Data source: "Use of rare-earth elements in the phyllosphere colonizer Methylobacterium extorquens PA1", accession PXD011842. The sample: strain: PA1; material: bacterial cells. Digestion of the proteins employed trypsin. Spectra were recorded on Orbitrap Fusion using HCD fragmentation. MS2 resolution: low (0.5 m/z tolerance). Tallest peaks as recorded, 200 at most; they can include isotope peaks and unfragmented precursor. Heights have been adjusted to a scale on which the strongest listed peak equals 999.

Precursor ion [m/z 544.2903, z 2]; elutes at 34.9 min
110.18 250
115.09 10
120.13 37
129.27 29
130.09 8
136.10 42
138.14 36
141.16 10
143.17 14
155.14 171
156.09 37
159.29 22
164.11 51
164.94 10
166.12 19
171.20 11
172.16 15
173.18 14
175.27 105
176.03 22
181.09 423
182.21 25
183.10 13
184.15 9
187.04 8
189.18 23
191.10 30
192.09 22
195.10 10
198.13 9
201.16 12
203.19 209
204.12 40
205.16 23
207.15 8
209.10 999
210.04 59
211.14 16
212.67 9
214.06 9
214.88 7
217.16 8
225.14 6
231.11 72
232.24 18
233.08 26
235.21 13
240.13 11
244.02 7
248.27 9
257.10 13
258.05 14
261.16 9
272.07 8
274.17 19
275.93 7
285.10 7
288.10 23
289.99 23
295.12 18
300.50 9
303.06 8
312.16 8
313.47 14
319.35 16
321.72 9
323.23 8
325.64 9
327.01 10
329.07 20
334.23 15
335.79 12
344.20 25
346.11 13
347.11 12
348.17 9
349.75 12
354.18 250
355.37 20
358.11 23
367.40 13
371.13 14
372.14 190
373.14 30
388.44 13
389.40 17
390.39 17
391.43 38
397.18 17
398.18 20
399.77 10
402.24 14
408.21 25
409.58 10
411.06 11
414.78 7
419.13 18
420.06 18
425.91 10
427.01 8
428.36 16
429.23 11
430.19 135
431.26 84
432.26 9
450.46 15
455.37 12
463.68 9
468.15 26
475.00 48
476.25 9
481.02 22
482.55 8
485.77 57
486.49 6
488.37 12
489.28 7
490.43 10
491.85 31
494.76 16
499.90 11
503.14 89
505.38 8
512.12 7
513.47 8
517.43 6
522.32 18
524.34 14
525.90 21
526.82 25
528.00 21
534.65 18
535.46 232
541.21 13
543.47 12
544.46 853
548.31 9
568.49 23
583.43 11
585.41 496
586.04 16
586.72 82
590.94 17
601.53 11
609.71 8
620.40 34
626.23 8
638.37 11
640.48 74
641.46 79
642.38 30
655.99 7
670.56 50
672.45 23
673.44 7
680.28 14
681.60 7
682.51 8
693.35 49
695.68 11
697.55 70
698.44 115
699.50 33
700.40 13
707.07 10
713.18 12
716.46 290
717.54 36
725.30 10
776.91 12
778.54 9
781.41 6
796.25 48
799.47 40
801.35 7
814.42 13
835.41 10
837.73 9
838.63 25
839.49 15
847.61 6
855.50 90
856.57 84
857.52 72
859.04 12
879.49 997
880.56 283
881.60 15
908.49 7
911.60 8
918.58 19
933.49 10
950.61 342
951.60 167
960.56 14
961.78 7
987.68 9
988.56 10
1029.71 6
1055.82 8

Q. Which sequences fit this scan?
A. HAYMPITVR
Chance of being right: 99%

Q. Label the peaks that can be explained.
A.
ion	m/z
y1	175.27
y5	585.41
y6	716.46
y7	879.49
y8	950.61
b2	209.10
b3	372.14
b4	503.14
y6-18	698.44
b2-18	191.10
b3-18	354.18
a2	181.09
a3	344.20
precursor-18^2+	535.46
imm Y	136.10
b3-18 isotope	355.37
b3 isotope	373.14
y6 isotope	717.54
y7 isotope	880.56
y8 isotope	951.60

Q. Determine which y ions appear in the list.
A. y1, y5, y6, y7 and y8.

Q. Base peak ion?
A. The m/z 209.10 peak is b2, meaning the first 2 residues (HA), charge 1+.

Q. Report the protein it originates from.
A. Cytochrome c oxidase subunit 2 (Mchl_3587, B7KVJ9), residues 240 to 248.

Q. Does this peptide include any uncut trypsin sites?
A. No missed cleavages.